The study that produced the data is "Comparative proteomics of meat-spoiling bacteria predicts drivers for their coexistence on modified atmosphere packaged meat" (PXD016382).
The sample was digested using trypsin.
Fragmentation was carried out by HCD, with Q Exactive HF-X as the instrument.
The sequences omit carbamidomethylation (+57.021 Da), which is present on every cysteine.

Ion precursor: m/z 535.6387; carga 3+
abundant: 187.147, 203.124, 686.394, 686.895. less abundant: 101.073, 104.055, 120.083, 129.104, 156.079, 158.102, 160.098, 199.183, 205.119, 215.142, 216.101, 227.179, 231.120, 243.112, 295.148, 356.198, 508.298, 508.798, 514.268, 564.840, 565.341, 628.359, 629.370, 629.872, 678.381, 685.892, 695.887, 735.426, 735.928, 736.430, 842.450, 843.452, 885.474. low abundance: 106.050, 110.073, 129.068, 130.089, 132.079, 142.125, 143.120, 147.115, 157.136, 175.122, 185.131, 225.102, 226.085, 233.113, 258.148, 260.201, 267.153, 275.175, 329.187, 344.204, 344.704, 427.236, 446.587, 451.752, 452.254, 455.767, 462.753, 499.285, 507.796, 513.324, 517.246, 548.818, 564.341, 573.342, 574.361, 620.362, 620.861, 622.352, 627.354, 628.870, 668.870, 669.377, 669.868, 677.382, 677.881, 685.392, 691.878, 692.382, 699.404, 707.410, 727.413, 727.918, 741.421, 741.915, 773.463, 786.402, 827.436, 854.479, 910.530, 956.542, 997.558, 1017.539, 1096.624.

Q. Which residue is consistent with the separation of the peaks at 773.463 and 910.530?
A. The gap equals 137.067 and corresponds to histidine (H), which has a residue mass of 137.059.

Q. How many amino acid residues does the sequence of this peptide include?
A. Its length is 14 residues.

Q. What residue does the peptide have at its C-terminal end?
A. The residue is lysine (K).

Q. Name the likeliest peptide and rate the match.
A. TIFFVSHSLAQVQK
How sure: 99%
Alternative assignments: -

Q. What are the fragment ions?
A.
y1 147.115
y2 275.175
y5 573.342
y7 773.463
y8 910.530
y8^2+ 455.767
y9 997.558
y9^2+ 499.285
y10 1096.624
y10^2+ 548.818
y11^2+ 622.352
y12^2+ 695.887
b2 215.142
y1-18 129.104
y1-17 130.089
y2-17 258.148
b3-18 344.204
b6-18 677.382
a2 187.147
imm(Q) 101.073
imm(H) 110.073
imm(F) 120.083

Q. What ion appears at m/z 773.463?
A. It is y7 at m/z 773.463: the last 7 residues (SLAQVQK), charge 1+.

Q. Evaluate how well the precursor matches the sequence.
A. The computed m/z is 535.6314; the error is therefore +13.7 ppm.

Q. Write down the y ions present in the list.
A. y1, y2, y5, y7, y8, y9, y10, y11 and y12.

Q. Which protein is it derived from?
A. Teichoic acid ABC transporter ATP-binding protein (CNY62_01045, A0A1D2LZJ6, Brochothrix thermosphacta), residues 195 to 208.